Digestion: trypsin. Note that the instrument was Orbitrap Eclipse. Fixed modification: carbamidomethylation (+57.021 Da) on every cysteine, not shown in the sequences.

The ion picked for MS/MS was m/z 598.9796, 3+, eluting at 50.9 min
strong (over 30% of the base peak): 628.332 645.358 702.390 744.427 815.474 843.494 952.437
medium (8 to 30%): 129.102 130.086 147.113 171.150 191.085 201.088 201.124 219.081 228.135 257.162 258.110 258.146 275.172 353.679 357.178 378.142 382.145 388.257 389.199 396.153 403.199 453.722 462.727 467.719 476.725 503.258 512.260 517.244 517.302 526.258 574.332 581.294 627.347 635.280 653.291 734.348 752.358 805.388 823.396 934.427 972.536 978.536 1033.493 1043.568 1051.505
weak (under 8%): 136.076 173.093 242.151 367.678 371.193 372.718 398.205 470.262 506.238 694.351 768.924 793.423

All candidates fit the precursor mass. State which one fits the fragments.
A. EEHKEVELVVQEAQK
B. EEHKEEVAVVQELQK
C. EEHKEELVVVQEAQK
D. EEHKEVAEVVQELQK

D.

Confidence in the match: near certain, 99%
Fragment assignments: 129.102 = y(1)-H2O+; 130.086 = y(1)-NH3+; 147.113 = y(1)+; 173.093 = int. AE-CO; 201.088 = int. AE; 228.135 = int. VQ; 242.151 = int. LQ; 257.162 = y(2)-H2O+; 258.110 = int. QE; 258.146 = y(2)-NH3+; 275.172 = y(2)+; 357.178 = int. VQE; 367.678 = b(6)-H2O++; 371.193 = int. QEL; 372.718 = y(6)++; 378.142 = b(3)-H2O+; 388.257 = y(3)+; 396.153 = b(3)+; 403.199 = b(7)-H2O++; 467.719 = b(8)-H2O++; 470.262 = int. VQEL; 476.725 = b(8)++; 506.238 = b(4)-H2O+; 517.302 = y(4)+; 526.258 = b(9)++; 627.347 = y(5)-H2O+; 628.332 = y(5)-NH3+; 635.280 = b(5)-H2O+; 645.358 = y(5)+; 653.291 = b(5)+; 734.348 = b(6)-H2O+; 744.427 = y(6)+; 752.358 = b(6)+; 768.924 = y(13)++; 805.388 = b(7)-H2O+; 823.396 = b(7)+; 843.494 = y(7)+; 934.427 = b(8)-H2O+; 952.437 = b(8)+; 972.536 = y(8)+; 1033.493 = b(9)-H2O+; 1043.568 = y(9)+; 1051.505 = b(9)+